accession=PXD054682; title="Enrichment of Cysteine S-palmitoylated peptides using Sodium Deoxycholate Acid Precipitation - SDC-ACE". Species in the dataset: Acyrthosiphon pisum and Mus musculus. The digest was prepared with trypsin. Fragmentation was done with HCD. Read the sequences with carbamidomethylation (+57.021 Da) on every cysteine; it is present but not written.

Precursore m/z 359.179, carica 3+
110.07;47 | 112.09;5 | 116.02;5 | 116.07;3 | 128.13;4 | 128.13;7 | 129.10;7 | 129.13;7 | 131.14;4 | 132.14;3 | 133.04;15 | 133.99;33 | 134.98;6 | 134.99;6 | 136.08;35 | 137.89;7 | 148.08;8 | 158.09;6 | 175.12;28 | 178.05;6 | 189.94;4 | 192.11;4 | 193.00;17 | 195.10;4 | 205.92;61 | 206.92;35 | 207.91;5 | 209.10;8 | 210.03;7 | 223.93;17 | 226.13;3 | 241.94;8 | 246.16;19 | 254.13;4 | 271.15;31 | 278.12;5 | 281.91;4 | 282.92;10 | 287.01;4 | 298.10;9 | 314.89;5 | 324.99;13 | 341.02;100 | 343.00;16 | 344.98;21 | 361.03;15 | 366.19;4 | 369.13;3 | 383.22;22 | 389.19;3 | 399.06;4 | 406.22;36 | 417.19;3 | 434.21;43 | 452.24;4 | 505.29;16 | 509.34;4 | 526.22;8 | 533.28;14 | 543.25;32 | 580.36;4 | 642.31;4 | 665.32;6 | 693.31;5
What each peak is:
110.07  Imm-H
112.09  Imm-R-NH3
133.04  Imm-C(cam)
136.08  Imm-Y
158.09  y1-NH3
175.12  y1
192.11  y3(2+)
246.16  y2
254.13  b2-NH3
271.15  b2
366.19  y3-NH3
369.13  int CHA
383.22  y3
406.22  a3
417.19  b3-NH3
434.21  b3
505.29  a4
526.22  y4-NH3
533.28  b4
543.25  y4
642.31  y5
665.32  a5
693.31  b5
Peptide candidates:
  RNYVCHAR (0.99)
Modifications: only the fixed ones
Molecular formula: C44H70N18O12S
Share of listed intensity explained: 44%
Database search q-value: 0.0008
Protein's organism: Mus musculus